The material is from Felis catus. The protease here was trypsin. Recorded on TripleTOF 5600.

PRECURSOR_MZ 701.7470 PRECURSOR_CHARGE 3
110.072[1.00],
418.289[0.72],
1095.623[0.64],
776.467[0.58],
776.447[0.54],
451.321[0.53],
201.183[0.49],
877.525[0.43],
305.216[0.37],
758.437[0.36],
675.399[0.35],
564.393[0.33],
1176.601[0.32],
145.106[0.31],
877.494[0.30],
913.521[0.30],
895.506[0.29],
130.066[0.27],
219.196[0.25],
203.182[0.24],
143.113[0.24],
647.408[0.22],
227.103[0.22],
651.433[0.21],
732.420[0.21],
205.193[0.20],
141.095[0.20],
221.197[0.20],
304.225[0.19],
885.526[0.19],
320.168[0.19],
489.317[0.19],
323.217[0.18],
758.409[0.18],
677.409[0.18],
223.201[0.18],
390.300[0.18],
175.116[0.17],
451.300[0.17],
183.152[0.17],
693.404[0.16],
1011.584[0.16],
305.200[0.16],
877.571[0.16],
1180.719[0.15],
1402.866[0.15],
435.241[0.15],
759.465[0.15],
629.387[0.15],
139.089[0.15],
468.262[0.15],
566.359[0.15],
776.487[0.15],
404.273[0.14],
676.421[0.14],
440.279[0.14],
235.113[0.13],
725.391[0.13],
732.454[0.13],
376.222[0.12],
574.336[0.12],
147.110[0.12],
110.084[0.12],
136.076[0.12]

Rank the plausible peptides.
[+304.2054]-IAWTHVTIPESLK[+304.2054]
Match confidence: 0.99
Not ruled out: -

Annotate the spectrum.
451.321 = y_1 | 564.393 = y_2 | 651.433 = y_3 | 877.525 = y_5 | 418.289 = b_1 | 776.467 = b_4 | 913.521 = b_5 | 758.437 = b_4-18 | 895.506 = b_5-18 | 1095.623 = b_7-18 | 390.300 = a_1 | 647.408 = a_3 | 885.526 = a_5 | 110.072 = imm H

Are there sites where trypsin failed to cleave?
Zero missed sites.